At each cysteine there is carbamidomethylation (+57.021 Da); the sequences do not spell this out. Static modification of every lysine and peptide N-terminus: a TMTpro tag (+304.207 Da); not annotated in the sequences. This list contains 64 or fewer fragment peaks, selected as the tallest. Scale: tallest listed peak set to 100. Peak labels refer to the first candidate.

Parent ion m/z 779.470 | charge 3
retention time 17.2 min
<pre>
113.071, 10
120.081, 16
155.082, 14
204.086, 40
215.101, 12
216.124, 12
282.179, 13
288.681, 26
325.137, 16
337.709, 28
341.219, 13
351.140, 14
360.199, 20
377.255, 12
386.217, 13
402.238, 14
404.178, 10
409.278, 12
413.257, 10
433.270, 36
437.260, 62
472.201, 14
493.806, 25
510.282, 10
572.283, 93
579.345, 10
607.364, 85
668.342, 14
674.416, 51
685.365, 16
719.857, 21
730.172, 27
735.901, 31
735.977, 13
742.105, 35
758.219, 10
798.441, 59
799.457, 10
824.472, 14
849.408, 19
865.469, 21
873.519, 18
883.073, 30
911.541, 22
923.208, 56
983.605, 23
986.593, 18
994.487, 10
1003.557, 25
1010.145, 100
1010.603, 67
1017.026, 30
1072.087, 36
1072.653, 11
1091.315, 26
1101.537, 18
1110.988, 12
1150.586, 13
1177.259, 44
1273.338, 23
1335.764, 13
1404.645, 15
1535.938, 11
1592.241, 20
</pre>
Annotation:
  341.219 internal LNL
  360.199 y3
  433.270 b1
  572.283 y5
  668.342 y6-NH3
  674.416 b3
  685.365 y6
  798.441 y7
  873.519 b5
  911.541 y8
  986.593 b6
  1010.603 y9
First choice: QQLQALNLLVILLPDANR (confidence 99%)
PTMs: only the fixed ones
Molecular formula: C99[13C]7H183N27[15N]2O29
Calculated monoisotopic mass: 2335.3912 Da
Explained intensity: 26%
Backbone bonds with an ion: 10 of 17
Source protein: Rho GTPase-activating protein 18 (ARHGAP18, Q8N392)
Precursor neutral mass: 2335.388 Da
Order not shown by the fragments: Q2-L3, Q4-A5, N7-L9, P14-D15, A16-R18

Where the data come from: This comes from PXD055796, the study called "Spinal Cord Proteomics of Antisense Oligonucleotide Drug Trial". organism=Homo sapiens. Conditions of this sample: run type: fraction series; material: spinal cord tissue; extract: high-pH reversed-phase peptide fraction; fraction: 54. Proteolysis: trypsin. Fragmentation: HCD; instrument: Orbitrap Astral.